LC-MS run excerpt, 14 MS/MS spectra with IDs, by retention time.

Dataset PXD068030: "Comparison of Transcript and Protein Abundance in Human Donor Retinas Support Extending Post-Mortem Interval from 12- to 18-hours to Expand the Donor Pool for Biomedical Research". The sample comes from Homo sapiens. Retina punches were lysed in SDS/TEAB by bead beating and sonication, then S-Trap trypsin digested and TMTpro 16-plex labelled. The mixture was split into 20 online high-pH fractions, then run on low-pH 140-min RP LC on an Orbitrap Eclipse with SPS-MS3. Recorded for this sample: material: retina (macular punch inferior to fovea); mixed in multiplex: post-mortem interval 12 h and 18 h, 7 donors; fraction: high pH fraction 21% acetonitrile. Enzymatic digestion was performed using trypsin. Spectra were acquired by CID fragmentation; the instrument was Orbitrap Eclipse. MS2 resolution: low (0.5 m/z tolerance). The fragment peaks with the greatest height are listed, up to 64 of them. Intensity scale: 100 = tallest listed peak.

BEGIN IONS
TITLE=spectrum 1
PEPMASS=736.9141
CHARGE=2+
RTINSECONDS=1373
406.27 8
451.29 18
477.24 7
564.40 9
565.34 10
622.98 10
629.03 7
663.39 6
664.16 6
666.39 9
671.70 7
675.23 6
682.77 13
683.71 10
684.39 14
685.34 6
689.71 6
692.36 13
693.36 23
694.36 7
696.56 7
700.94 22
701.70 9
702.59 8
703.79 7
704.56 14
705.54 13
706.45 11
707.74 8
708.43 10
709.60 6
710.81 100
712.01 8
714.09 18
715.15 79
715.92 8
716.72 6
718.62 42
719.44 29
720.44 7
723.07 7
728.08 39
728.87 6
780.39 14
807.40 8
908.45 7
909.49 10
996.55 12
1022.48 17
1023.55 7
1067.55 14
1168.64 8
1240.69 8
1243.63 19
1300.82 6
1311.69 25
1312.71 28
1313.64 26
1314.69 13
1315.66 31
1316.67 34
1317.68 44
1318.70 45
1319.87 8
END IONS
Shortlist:
  [TMTpro]-TASENTNK[TMTpro] [0.99]
Fragment ions: 406.27 (b_1), 451.29 (y_1), 477.24 (b_2), 564.40 (b_3), 565.34 (y_2), 666.39 (y_3), 675.23 (b_4-H2O), 693.36 (b_4), 694.36 (b_4 isotope), 728.08 (parent-H2O 2+), 780.39 (y_4), 807.40 (b_5), 908.45 (b_6), 909.49 (y_5), 996.55 (y_6), 1022.48 (b_7), 1023.55 (b_7 isotope), 1067.55 (y_7)

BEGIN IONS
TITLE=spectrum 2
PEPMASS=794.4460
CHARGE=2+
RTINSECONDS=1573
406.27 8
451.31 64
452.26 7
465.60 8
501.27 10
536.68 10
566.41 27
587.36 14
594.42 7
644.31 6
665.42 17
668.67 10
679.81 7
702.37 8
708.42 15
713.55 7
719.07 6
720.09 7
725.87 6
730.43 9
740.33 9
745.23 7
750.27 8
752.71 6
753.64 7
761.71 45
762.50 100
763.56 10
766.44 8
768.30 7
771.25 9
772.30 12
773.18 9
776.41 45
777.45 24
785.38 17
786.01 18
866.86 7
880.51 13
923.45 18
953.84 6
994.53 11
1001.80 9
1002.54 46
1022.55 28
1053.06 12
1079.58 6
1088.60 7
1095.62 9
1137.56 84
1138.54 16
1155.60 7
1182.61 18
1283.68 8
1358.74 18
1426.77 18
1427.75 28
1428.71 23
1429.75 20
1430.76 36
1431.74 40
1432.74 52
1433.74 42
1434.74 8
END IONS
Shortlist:
  [TMTpro]-TSTNSQVDK[TMTpro] [0.99]
Fragment ions: 406.27 (b_1), 451.31 (y_1), 452.26 (y_1 isotope), 566.41 (y_2 or a_3), 594.42 (b_3), 665.42 (y_3), 708.42 (b_4), 776.41 (y_4-NH3), 785.38 (parent-H2O 2+), 880.51 (y_5), 923.45 (b_6), 994.53 (y_6), 1022.55 (b_7), 1095.62 (y_7), 1137.56 (b_8), 1138.54 (b_8 isotope), 1182.61 (y_8)

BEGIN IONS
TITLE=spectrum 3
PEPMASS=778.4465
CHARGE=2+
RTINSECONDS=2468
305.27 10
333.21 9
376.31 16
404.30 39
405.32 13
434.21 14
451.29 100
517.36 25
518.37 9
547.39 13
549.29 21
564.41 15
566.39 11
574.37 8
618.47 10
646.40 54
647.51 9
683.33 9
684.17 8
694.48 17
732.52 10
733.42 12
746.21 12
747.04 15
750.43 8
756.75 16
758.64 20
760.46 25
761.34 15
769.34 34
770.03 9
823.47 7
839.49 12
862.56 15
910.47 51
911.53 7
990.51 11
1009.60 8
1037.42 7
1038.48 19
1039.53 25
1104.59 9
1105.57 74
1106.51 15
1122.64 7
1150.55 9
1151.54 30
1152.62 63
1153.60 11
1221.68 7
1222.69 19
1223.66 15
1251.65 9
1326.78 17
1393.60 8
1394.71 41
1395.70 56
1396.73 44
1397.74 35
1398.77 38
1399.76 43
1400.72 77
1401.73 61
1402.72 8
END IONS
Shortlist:
  [TMTpro]-VLESEQDK[TMTpro] [0.99]
Fragment ions: 376.31 (a_1), 404.30 (b_1), 405.32 (b_1 isotope), 434.21 (y_1-NH3), 451.29 (y_1), 517.36 (b_2), 518.37 (b_2 isotope), 549.29 (y_2-NH3), 566.39 (y_2), 618.47 (a_3), 646.40 (b_3), 647.51 (b_3 isotope), 694.48 (y_3), 733.42 (b_4), 769.34 (parent-H2O 2+), 823.47 (y_4), 862.56 (b_5), 910.47 (y_5), 911.53 (y_5 isotope), 990.51 (b_6), 1039.53 (y_6), 1105.57 (b_7), 1106.51 (b_7 isotope), 1152.62 (y_7), 1153.60 (y_7 isotope)

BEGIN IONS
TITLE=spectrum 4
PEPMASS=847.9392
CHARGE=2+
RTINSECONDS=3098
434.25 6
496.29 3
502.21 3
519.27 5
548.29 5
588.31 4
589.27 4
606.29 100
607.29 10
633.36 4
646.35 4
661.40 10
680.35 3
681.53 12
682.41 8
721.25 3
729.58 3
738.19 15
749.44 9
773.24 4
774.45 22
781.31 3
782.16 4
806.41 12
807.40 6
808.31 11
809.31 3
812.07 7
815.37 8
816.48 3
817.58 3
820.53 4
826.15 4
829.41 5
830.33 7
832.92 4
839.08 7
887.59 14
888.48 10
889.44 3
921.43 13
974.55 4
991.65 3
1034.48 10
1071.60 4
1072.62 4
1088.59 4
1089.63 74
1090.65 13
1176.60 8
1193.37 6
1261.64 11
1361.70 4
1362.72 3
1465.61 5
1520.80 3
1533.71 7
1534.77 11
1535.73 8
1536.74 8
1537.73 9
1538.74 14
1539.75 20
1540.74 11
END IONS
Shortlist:
  [TMTpro]-ENLLLSDSPSC[Carbamidomethyl]R [0.99]
Fragment ions: 434.25 (b_1), 502.21 (y_4-NH3), 519.27 (y_4), 548.29 (b_2), 588.31 (y_5-H2O), 589.27 (y_5-NH3), 606.29 (y_5), 607.29 (y_5 isotope), 633.36 (a_3), 661.40 (b_3), 721.25 (y_6), 774.45 (b_4), 808.31 (y_7), 809.31 (y_7 isotope), 839.08 (parent-H2O 2+), 887.59 (b_5), 921.43 (y_8), 974.55 (b_6), 1034.48 (y_9), 1071.60 (b_7-H2O), 1089.63 (b_7), 1090.65 (b_7 isotope), 1176.60 (b_8), 1261.64 (y_11), 1520.80 (b_11)

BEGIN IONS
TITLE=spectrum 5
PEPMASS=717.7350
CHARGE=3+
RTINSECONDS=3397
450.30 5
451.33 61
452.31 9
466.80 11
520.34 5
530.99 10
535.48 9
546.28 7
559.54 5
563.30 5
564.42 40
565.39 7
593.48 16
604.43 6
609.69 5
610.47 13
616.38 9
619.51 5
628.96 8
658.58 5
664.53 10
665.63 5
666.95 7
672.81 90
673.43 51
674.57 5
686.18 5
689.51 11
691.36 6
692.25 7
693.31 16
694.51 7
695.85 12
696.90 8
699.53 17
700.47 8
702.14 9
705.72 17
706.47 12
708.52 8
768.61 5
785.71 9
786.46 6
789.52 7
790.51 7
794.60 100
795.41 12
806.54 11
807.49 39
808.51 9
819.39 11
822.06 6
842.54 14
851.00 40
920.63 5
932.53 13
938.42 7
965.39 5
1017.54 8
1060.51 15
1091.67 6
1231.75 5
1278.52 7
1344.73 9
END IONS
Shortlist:
  [TMTpro]-EEQQLQGNINELK[TMTpro] [0.99]
Fragment ions: 451.33 (y_1), 452.31 (y_1 isotope), 466.80 (b_5 2+), 530.99 (b_6 2+), 559.54 (b_7 2+), 563.30 (b_2), 564.42 (y_2), 565.39 (y_2 isotope), 610.47 (y_8 2+), 616.38 (b_8 2+), 666.95 (y_9 2+), 672.81 (b_9 2+), 691.36 (b_3), 693.31 (y_3), 789.52 (y_4-H2O), 790.51 (y_4-NH3), 794.60 (b_11 2+), 807.49 (y_4), 808.51 (y_4 isotope), 819.39 (b_4), 851.00 (b_12 2+), 920.63 (y_5), 932.53 (b_5), 1060.51 (b_6), 1091.67 (y_7), 1231.75 (b_8), 1344.73 (b_9)

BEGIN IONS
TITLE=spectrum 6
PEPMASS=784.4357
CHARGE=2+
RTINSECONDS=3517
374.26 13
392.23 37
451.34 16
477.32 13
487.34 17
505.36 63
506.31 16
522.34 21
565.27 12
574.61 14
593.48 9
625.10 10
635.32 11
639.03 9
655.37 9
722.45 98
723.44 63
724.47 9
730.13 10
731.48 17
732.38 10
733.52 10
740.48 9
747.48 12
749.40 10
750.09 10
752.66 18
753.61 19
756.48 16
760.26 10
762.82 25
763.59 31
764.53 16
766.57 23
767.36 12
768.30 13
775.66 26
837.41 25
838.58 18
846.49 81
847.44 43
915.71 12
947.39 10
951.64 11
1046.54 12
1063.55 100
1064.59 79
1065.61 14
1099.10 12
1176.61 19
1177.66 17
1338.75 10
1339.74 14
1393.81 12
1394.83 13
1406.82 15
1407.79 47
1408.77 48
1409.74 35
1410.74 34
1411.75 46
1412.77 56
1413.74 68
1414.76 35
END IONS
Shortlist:
  [TMTpro]-SIPEDTVTFVR [0.99]
Fragment ions: 392.23 (b_1), 477.32 (a_2), 487.34 (b_2-H2O), 505.36 (b_2), 506.31 (b_2 isotope), 522.34 (y_4), 722.45 (y_6), 731.48 (b_4), 732.38 (b_4 isotope), 775.66 (parent-H2O 2+), 837.41 (y_7), 846.49 (b_5), 847.44 (b_5 isotope), 947.39 (b_6), 1046.54 (b_7), 1063.55 (y_9), 1064.59 (y_9 isotope), 1176.61 (y_10), 1177.66 (y_10 isotope), 1393.81 (b_10), 1394.83 (b_10 isotope)

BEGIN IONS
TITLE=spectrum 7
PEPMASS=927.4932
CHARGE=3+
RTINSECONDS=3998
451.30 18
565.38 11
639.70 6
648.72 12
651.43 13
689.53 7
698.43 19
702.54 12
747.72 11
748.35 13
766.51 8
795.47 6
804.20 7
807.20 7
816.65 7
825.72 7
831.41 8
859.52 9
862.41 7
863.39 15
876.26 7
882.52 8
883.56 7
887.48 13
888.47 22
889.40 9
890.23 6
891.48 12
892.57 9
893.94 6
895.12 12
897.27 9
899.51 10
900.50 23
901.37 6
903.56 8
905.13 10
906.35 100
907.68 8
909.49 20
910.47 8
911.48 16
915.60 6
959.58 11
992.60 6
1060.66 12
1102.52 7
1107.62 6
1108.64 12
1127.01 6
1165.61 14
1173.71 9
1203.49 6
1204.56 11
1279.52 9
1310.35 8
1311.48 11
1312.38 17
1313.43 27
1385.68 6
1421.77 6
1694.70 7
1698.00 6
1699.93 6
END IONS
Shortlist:
  [TMTpro]-LM[Oxidation]ETQEEDVVLLTAGEHNK[TMTpro] [0.99]
Fragment ions: 451.30 (y_1), 565.38 (y_2 or b_2), 689.53 (b_9-H2O 2+), 698.43 (b_9 2+), 702.54 (y_3), 748.35 (b_10 2+), 795.47 (b_4), 831.41 (y_4), 888.47 (y_5), 889.40 (y_5 isotope), 911.48 (b_13 2+), 959.58 (y_6), 1060.66 (y_7), 1108.64 (y_17 2+ or b_17 2+), 1165.61 (b_18 2+), 1173.71 (y_8), 1279.52 (b_8-NH3)

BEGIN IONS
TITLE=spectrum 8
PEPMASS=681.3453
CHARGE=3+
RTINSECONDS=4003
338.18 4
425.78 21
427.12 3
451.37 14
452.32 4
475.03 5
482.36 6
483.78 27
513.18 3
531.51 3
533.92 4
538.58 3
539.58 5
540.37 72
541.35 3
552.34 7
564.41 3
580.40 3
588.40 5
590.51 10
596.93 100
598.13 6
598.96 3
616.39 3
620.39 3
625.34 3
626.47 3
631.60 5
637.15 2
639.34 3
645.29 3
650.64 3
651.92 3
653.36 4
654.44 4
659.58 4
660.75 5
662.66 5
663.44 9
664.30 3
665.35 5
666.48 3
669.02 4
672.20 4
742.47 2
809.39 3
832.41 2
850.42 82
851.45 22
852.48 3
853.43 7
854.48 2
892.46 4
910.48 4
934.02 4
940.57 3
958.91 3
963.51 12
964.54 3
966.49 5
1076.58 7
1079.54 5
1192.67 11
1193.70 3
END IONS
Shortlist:
  [TMTpro]-SSEMNILIPQDGDYR [0.99]
Fragment ions: 338.18 (y_2), 425.78 (y_7 2+), 451.37 (a_2), 482.36 (y_8 2+), 483.78 (b_6 2+), 540.37 (b_7 2+), 580.40 (a_3), 596.93 (b_8 2+), 625.34 (y_5), 850.42 (y_7), 851.45 (y_7 isotope), 853.43 (b_5), 854.48 (b_5 isotope), 963.51 (y_8), 964.54 (y_8 isotope), 966.49 (b_6), 1076.58 (y_9), 1079.54 (b_7), 1192.67 (b_8), 1193.70 (b_8 isotope)

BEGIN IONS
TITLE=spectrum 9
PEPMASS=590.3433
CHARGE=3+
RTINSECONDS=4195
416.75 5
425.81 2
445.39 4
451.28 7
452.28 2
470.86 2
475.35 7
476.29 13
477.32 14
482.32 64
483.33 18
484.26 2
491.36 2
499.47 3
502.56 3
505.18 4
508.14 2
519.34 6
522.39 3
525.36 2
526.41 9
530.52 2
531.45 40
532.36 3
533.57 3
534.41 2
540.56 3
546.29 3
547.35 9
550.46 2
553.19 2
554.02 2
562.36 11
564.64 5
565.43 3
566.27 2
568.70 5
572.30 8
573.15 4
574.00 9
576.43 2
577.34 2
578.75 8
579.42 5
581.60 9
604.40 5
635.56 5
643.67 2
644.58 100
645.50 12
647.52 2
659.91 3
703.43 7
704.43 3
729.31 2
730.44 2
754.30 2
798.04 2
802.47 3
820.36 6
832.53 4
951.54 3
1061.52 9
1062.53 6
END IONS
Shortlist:
  [TMTpro]-EAVVEGDGILPPLR [0.90]
Fragment ions: 477.32 (a_2), 482.32 (y_4), 483.33 (y_4 isotope), 505.18 (b_2), 531.45 (b_8 2+), 576.43 (a_3), 604.40 (b_3), 644.58 (b_10 2+), 703.43 (b_4), 704.43 (b_4 isotope), 832.53 (b_5), 1061.52 (b_8), 1062.53 (b_8 isotope)

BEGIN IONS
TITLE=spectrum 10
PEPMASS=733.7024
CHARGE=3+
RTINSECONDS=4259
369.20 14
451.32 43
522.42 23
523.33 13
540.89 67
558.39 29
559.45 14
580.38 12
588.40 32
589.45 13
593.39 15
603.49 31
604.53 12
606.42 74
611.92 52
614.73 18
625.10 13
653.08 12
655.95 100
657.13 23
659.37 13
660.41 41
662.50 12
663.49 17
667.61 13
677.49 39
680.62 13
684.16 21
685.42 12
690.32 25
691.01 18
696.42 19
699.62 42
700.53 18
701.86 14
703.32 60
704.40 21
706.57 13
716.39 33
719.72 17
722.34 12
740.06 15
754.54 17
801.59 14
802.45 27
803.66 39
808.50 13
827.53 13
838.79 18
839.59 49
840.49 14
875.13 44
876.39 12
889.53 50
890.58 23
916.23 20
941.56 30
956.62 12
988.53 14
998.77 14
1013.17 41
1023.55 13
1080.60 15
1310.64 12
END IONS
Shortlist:
  [TMTpro]-LYDPTEGMVSVDGQDIR [0.90]
Fragment ions: 588.40 (y_5), 589.45 (y_5 isotope), 606.42 (b_8 2+), 655.95 (b_9 2+), 685.42 (y_6-H2O), 696.42 (b_3), 699.62 (b_10 2+), 703.32 (y_6), 704.40 (y_6 isotope), 740.06 (b_11-H2O 2+), 802.45 (y_7), 889.53 (y_8), 890.58 (y_8 isotope), 956.62 (b_15 2+), 988.53 (y_9), 1013.17 (b_16 2+), 1023.55 (b_6), 1080.60 (b_7), 1310.64 (b_9)

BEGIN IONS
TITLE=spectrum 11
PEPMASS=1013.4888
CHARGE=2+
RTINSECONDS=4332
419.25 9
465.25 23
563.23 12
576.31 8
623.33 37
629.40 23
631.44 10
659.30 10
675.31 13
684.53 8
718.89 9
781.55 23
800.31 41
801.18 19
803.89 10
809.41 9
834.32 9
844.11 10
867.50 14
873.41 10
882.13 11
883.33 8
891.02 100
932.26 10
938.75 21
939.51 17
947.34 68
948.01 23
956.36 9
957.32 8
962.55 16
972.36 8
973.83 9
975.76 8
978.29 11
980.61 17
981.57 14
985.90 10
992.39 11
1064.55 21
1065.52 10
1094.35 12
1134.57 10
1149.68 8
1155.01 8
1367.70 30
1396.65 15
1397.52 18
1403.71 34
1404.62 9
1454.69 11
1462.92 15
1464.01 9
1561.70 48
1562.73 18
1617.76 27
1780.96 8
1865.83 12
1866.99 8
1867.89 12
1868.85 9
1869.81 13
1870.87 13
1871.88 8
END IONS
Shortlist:
  [TMTpro]-C[Carbamidomethyl]PPGMDNVLDYGLDR [0.90]
Fragment ions: 465.25 (b_1), 623.33 (y_5), 631.44 (a_3), 659.30 (b_3), 684.53 (y_12 2+), 781.55 (y_14 2+), 962.55 (b_6), 1064.55 (y_9), 1065.52 (y_9 isotope), 1367.70 (y_12), 1403.71 (b_10), 1404.62 (b_10 isotope), 1561.70 (y_14), 1562.73 (y_14 isotope)

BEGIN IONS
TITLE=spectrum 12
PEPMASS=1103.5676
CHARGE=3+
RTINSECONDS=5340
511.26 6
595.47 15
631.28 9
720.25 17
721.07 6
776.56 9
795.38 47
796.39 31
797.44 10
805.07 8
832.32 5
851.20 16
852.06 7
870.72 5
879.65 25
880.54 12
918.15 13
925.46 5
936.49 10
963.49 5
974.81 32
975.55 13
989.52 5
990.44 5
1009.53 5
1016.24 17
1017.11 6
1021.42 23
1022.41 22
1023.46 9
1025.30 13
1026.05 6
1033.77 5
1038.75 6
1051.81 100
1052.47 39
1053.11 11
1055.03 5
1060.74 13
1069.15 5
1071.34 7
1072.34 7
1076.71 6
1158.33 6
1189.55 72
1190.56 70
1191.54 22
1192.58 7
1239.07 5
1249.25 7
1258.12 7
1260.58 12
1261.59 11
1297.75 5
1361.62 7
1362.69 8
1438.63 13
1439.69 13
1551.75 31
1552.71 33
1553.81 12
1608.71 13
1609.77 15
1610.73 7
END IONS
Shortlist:
  [TMTpro]-ETLFTLDDQALGPELTAPAPEPPAEEPR [0.90]
Fragment ions: 511.26 (y_9 2+), 595.47 (y_11 2+), 631.28 (y_12 2+ or b_3-NH3), 776.56 (b_11 2+), 795.38 (y_7 or b_4), 805.07 (b_12 2+), 851.20 (y_16 2+), 879.65 (y_17 2+), 918.15 (b_14 2+), 974.81 (b_15 2+), 1009.53 (b_6), 1016.24 (b_16-H2O 2+), 1021.42 (y_9), 1025.30 (b_16 2+), 1051.81 (b_17-H2O 2+), 1060.74 (b_17 2+), 1189.55 (y_11), 1260.58 (y_12), 1261.59 (y_12 isotope), 1361.62 (y_13), 1438.63 (b_10), 1439.69 (b_10 isotope), 1551.75 (b_11), 1552.71 (b_11 isotope), 1608.71 (b_12), 1609.77 (b_12 isotope)

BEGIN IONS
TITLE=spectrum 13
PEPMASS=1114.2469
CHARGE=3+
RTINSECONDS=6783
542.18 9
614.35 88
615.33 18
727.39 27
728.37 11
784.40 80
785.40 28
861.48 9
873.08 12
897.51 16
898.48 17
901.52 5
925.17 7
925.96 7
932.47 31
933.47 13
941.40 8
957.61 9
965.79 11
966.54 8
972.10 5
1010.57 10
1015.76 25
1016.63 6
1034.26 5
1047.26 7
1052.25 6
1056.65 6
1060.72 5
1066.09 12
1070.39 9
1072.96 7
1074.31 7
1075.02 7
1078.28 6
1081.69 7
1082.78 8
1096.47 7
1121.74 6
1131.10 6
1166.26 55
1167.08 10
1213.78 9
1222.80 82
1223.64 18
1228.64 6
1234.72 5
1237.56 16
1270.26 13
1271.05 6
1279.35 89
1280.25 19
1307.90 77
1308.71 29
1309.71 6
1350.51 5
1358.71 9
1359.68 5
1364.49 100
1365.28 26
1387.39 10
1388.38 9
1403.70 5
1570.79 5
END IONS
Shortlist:
  [TMTpro]-EAGVEAAPETVEADAWVTEALLGLPAAAER [0.90]
Fragment ions: 614.35 (y_6), 615.33 (y_6 isotope), 727.39 (y_7), 728.37 (y_7 isotope), 784.40 (y_8), 785.40 (y_8 isotope), 861.48 (b_6), 873.08 (b_15 2+), 897.51 (y_9), 932.47 (b_7), 933.47 (b_7 isotope), 1010.57 (y_10), 1015.76 (b_17 2+), 1066.09 (b_18 2+), 1081.69 (y_11), 1166.26 (b_20 2+), 1213.78 (b_21-H2O 2+), 1222.80 (b_21 2+), 1270.26 (b_22-H2O 2+), 1279.35 (b_22 2+), 1307.90 (b_23 2+), 1358.71 (b_11), 1359.68 (b_11 isotope), 1364.49 (b_24 2+), 1403.70 (b_25-H2O 2+)

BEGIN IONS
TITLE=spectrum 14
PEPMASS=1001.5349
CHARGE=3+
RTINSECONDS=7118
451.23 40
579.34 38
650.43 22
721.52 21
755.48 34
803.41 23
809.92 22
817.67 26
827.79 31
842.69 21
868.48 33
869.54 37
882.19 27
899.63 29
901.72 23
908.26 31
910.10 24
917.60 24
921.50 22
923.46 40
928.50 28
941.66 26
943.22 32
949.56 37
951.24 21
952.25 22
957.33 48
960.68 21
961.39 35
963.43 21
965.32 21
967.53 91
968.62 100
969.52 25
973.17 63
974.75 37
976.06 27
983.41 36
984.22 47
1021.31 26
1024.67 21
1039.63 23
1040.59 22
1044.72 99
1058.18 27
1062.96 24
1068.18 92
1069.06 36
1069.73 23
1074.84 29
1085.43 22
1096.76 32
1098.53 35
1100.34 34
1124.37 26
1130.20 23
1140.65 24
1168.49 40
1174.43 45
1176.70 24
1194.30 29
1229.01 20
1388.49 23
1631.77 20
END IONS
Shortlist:
  [Acetyl]-AAIAASEVLVDSAEEGSLAAAAELAAQK[TMTpro] [0.99]
Fragment ions: 451.23 (y_1), 579.34 (y_2), 650.43 (y_3), 721.52 (y_4), 755.48 (b_8), 817.67 (y_14 2+), 868.48 (b_9), 869.54 (b_18-H2O 2+), 882.19 (y_15 2+), 917.60 (y_16 2+), 949.56 (b_20 2+ or b_10-H2O), 961.39 (y_17 2+), 963.43 (y_6), 967.53 (b_10), 976.06 (b_21-H2O 2+), 1068.18 (y_19 2+), 1085.43 (b_23 2+), 1174.43 (y_21 2+), 1176.70 (y_9)